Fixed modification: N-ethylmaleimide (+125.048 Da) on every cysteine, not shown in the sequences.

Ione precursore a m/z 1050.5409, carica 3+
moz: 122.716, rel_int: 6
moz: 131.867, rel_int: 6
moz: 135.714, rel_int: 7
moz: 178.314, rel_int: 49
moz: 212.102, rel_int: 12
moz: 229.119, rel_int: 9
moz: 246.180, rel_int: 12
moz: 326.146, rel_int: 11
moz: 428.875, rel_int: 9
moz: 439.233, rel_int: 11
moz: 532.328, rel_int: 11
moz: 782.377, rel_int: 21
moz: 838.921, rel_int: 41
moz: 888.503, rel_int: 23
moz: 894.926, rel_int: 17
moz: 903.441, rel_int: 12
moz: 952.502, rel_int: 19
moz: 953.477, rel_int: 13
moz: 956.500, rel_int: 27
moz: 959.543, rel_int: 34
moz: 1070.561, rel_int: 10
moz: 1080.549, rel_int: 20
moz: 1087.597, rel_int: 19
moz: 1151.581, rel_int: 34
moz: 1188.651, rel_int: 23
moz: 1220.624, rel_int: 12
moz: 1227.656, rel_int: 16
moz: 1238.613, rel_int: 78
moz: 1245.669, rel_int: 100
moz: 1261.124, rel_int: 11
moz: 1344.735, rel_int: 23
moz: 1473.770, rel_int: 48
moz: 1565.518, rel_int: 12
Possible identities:
1. IRYVGSFEQASPNNIEVGTQADLSDLVVK	0.99
Modified residues: none
Theoretical neutral mass: 3148.6041 Da
Precursor error: -1.0 ppm
Intensity explained: 83%
Identified fragments: 246.180 (y2), 888.503 (y8), 959.543 (y9), 1087.597 (y10), 1188.651 (y11), 1245.669 (y12), 1344.735 (y13), 1473.770 (y14), 956.500 (y18(2+)), 532.328 (b4), 952.502 (b8), 1080.549 (b9), 1151.581 (b10), 1238.613 (b11), 782.377 (b14(2+)), 838.921 (b15(2+)), 903.441 (b16(2+)), 1070.561 (y10-NH3), 1227.656 (y12-H2O), 1220.624 (b11-H2O), 894.926 (b16-NH3(2+)), 212.102 (int. PN), 229.119 (int. EV), 326.146 (int. PNN)

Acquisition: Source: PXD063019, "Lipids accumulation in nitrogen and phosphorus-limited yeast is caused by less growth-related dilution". Species listed for the study: Yarrowia lipolytica and Rhodotorula toruloides. The sample: strain: IFO0880; material: cells; method: label-free data-dependent acquisition, Orbitrap Fusion Lumos. Proteolysis: trypsin. The peptide ions were fragmented by HCD.